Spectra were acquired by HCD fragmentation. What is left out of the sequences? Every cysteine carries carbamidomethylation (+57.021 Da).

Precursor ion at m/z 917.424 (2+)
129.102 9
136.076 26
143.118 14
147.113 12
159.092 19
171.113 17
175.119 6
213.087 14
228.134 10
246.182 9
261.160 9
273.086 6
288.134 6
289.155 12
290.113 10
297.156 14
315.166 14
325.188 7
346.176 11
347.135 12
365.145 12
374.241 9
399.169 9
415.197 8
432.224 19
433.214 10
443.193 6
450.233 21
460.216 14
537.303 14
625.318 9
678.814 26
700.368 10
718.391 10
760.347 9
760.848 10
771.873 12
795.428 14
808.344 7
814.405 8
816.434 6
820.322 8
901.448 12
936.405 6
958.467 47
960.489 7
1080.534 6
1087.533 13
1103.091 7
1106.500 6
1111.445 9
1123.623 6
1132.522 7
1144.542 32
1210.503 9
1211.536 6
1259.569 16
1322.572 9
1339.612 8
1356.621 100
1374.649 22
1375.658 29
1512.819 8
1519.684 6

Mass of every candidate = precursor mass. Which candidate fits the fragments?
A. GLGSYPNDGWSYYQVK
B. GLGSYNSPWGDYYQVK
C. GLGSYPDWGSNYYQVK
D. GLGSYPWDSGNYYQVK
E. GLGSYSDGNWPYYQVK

C fits best.

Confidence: firm
Fragment matches:
129.102,y1-H2O
136.076,immonium Y
143.118,a2
147.113,y1
159.092,immonium W
171.113,b2
213.087,internal PD
228.134,b3
246.182,y2
297.156,b4-H2O
315.166,b4
347.135,internal SNY-H2O
365.145,internal SNY
374.241,y3
399.169,internal PDW
460.216,b5-H2O
537.303,y4
678.814,y11 2+
700.368,y5
760.347,y12 2+
760.848,y12 2+ isotope
814.405,y6
901.448,y7
958.467,y8
1144.542,y9
1259.569,y10
1356.621,y11
1519.684,y12